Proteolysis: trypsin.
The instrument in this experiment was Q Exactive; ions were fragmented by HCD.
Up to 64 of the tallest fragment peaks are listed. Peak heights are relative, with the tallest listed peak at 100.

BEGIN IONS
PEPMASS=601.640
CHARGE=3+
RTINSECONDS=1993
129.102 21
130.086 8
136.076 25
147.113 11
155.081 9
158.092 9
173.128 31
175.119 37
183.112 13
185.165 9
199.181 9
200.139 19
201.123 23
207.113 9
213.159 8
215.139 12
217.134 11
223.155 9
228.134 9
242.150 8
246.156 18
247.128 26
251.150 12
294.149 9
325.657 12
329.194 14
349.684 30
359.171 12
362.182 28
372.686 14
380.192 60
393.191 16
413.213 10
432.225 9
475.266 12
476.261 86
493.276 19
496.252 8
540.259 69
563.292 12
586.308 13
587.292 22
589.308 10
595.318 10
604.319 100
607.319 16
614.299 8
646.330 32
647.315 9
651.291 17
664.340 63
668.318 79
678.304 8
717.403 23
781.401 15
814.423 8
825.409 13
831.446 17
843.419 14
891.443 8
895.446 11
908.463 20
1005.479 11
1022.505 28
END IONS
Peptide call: ELHINGPFNIQFM[Oxidation]AR (very high, 99%)
Mods: oxidation on M13
Formula: C81H123N23O22S
Monoisotopic mass: 1801.8934 Da
Bonds covered: 11 of 14
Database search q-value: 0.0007
Order not fixed by the main ion series: E1-H3, P7-F8
Ions assigned: 155.081 [int(GP)] | 158.092 [y1-NH3] | 175.119 [y1] | 200.139 [int(IN-CO)] | 215.139 [a2] | 223.155 [int(LH-CO)] | 228.134 [int(IN)] | 242.150 [int(IQ)] | 246.156 [y2] | 251.150 [int(LH)] | 329.194 [y3-CH4SO] | 359.171 [int(PFN)] | 362.182 [b3-H2O] | 372.686 [b7-NH3^2] | 380.192 [b3] | 393.191 [y3] | 475.266 [b4-H2O] | 476.261 [y4-CH4SO] | 493.276 [b4] | 540.259 [y4] | 589.308 [b5-H2O] | 604.319 [y5-CH4SO] | 607.319 [b5] | 646.330 [b6-H2O] | 647.315 [b6-NH3] | 651.291 [y5-NH3] | 664.340 [b6] | 668.318 [y5] | 717.403 [y6-CH4SO] | 781.401 [y6] | 831.446 [y7-CH4SO] | 891.443 [b8-NH3] | 895.446 [y7] | 908.463 [b8] | 1005.479 [b9-NH3] | 1022.505 [b9]